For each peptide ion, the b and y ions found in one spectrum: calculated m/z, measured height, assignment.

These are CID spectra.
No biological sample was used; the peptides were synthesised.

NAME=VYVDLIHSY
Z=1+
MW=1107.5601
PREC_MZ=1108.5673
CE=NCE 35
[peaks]
406.172 [38] <y3> / 477.234 [4] <b4> / 519.256 [9] <y4>
590.318 [17] <b5> / 632.340 [12] <y5> / 703.403 [25] <b6>
747.367 [11] <y6> / 840.461 [100] <b7> / 846.436 [8] <y7>
927.493 [93] <b8> / 1009.499 [1] <y8>

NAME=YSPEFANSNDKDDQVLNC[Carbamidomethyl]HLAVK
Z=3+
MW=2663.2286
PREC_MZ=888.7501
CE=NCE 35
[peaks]
317.218 [3] <y3> / 430.302 [5] <y4> / 477.198 [5] <b4>
527.297 [3] <y9++> / 567.361 [5] <y5> / 591.327 [5] <y10++>
624.266 [5] <b5> / 648.840 [8] <y11++> / 684.789 [3] <b12++>
695.304 [5] <b6> / 706.354 [3] <y12++> / 727.392 [11] <y6>
742.302 [8] <b13++> / 770.401 [16] <y13++> / 806.332 [100] <b14++>
809.346 [5] <b7> / 827.914 [11] <y14++> / 841.435 [24] <y7>
855.866 [5] <b15++> / 912.408 [3] <b16++> / 928.452 [13] <y16++>
954.519 [24] <y8> / 969.429 [3] <b17++> / 985.473 [24] <y17++>
1020.992 [37] <y18++> / 1049.445 [8] <b18++> / 1053.587 [8] <y9>
1094.526 [39] <y19++> / 1125.448 [5] <b10> / 1159.047 [11] <y20++>
1174.516 [11] <b20++> / 1181.646 [3] <y10> / 1207.574 [42] <y21++>
1210.035 [5] <b21++> / 1251.090 [8] <y22++> / 1259.569 [21] <b22++>
1368.570 [3] <b12> / 1483.597 [5] <b13>

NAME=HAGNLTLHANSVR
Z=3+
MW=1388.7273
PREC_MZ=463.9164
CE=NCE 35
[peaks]
175.119 [8] <y1> / 181.113 [6] <y3++> / 209.103 [32] <b2>
266.125 [2] <b3> / 274.187 [6] <y2> / 297.653 [6] <b6++>
342.183 [82] <y6++> / 354.195 [1] <b7++> / 361.219 [6] <y3>
380.168 [6] <b4> / 398.725 [15] <y7++> / 422.725 [47] <b8++>
449.249 [37] <y8++> / 458.243 [57] <b9++> / 475.262 [36] <y4>
493.252 [12] <b5> / 505.791 [10] <y9++> / 515.265 [9] <b10++>
546.299 [88] <y5> / 558.781 [8] <b11++> / 562.812 [5] <y10++>
591.323 [100] <y11++> / 594.299 [55] <b6> / 608.315 [6] <b12++>
626.841 [98] <y12++> / 683.358 [45] <y6> / 707.383 [44] <b7>
796.442 [10] <y7> / 897.490 [5] <y8>

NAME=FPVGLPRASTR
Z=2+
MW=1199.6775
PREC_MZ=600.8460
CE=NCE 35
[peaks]
175.119 [13] <y1> / 245.128 [23] <b2> / 276.167 [5] <y2>
295.672 [2] <y5++> / 344.197 [18] <b3> / 363.199 [7] <y3>
384.232 [4] <b7++> / 400.741 [4] <y7++> / 401.218 [15] <b4>
429.251 [30] <y8++> / 434.236 [26] <y4> / 463.266 [2] <b9++>
478.785 [11] <y9++> / 513.790 [8] <b10++> / 514.302 [25] <b5>
527.312 [100] <y10++> / 590.337 [4] <y5> / 611.355 [3] <b6>
687.390 [27] <y6> / 767.456 [14] <b7> / 800.474 [10] <y7>
838.493 [4] <b8> / 857.495 [29] <y8> / 925.525 [8] <b9>
956.564 [10] <y9> / 1026.573 [38] <b10> / 1053.616 [7] <y10>

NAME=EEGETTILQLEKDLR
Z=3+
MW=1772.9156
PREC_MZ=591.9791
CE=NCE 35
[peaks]
288.203 [8] <y2> / 387.229 [2] <y6++> / 451.259 [4] <y7++>
507.801 [20] <y8++> / 564.343 [9] <y9++> / 614.867 [30] <y10++>
647.252 [1] <b6> / 665.390 [100] <y11++> / 729.912 [2] <y12++>
743.867 [3] <b13++> / 758.422 [28] <y13++>

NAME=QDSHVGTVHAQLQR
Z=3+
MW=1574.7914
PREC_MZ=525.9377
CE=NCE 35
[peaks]
175.119 [1] <y1> / 244.093 [2] <b2> / 303.178 [2] <y2>
331.125 [1] <b3> / 376.712 [27] <y6++> / 416.262 [10] <y3>
426.246 [4] <y7++> / 476.770 [4] <y8++> / 481.228 [2] <b9++>
505.281 [100] <y9++> / 516.747 [7] <b10++> / 544.320 [12] <y4>
554.815 [14] <y10++> / 567.252 [2] <b5> / 615.357 [30] <y5>
623.344 [5] <y11++> / 624.274 [2] <b6> / 666.860 [25] <y12++>
701.347 [2] <b13++> / 724.374 [2] <y13++> / 752.416 [8] <y6>
824.390 [1] <b8>

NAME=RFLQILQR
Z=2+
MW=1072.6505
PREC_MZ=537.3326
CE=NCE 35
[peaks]
175.119 [47] <y1> / 303.178 [8] <y2> / 304.177 [8] <b2>
385.748 [11] <y6++> / 386.247 [5] <b6++> / 416.262 [13] <y3>
417.261 [16] <b3> / 459.282 [3] <y7++> / 529.346 [100] <y4>
545.319 [34] <b4> / 657.404 [21] <y5> / 658.404 [76] <b5>
770.488 [47] <y6> / 771.488 [82] <b6> / 899.546 [68] <b7>
917.557 [66] <y7>

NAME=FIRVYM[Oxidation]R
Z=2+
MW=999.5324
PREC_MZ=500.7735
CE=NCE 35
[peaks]
175.119 [55] <y1> / 258.668 [18] <b4++> / 261.160 [20] <b2>
322.154 [8] <y2> / 370.697 [18] <y5++> / 413.718 [10] <b6++>
417.261 [48] <b3> / 427.239 [10] <y6++> / 485.218 [25] <y3>
516.329 [18] <b4> / 584.286 [43] <y4> / 679.393 [30] <b5>
740.387 [2] <y5> / 826.428 [100] <b6> / 853.471 [8] <y6>

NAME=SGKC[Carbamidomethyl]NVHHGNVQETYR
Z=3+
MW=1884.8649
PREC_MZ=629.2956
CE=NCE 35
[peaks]
273.156 [3] <b3> / 338.182 [2] <y2> / 392.182 [3] <b7++>
433.186 [8] <b4> / 439.230 [12] <y3> / 460.711 [23] <b8++>
483.736 [2] <y8++> / 489.222 [8] <b9++> / 546.244 [17] <b10++>
547.229 [4] <b5> / 552.265 [55] <y9++> / 568.273 [12] <y4>
595.778 [22] <b11++> / 620.794 [29] <y10++> / 646.298 [7] <b6>
659.807 [8] <b12++> / 670.329 [7] <y11++> / 696.331 [25] <y5>
724.328 [10] <b13++> / 727.350 [24] <y12++> / 774.852 [2] <b14++>
783.357 [40] <b7> / 795.400 [13] <y6> / 807.366 [100] <y13++>
856.384 [7] <b15++> / 871.413 [8] <y14++> / 899.924 [2] <y15++>
909.442 [13] <y7> / 920.416 [2] <b8> / 966.464 [45] <y8>
1103.523 [10] <y9>

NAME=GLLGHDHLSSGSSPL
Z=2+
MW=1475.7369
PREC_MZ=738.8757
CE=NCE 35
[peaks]
229.155 [50] <y2> / 316.187 [15] <y3> / 403.219 [1] <y4>
442.727 [3] <y9++> / 460.240 [3] <y5> / 465.743 [2] <b9++>
478.277 [5] <b5> / 509.259 [2] <b10++> / 537.770 [10] <b11++>
547.272 [13] <y6> / 581.286 [12] <b12++> / 593.304 [9] <b6>
597.281 [11] <y12++> / 624.802 [42] <b13++> / 634.304 [17] <y7>
653.823 [13] <y13++> / 673.328 [17] <b14++> / 710.365 [5] <y14++>
730.363 [60] <b7> / 747.388 [1] <y8> / 843.447 [40] <b8>
884.447 [6] <y9> / 930.479 [29] <b9> / 999.474 [15] <y10>
1017.511 [16] <b10> / 1074.533 [14] <b11> / 1136.533 [4] <y11>
1161.565 [31] <b12> / 1193.555 [8] <y12> / 1248.597 [100] <b13>

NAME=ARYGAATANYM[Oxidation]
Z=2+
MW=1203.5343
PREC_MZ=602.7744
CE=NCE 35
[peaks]
228.146 [11] <b2> / 329.117 [68] <y2> / 391.209 [8] <b3>
438.720 [33] <b9++> / 443.159 [27] <y3> / 448.230 [8] <b4>
514.197 [36] <y4> / 519.267 [27] <b5> / 520.251 [56] <b10++>
567.256 [8] <y10++> / 590.305 [49] <b6> / 615.244 [22] <y5>
686.281 [16] <y6> / 691.352 [56] <b7> / 757.319 [5] <y7>
762.389 [59] <b8> / 814.340 [5] <y8> / 876.432 [73] <b9>
977.403 [17] <y9> / 1039.496 [100] <b10>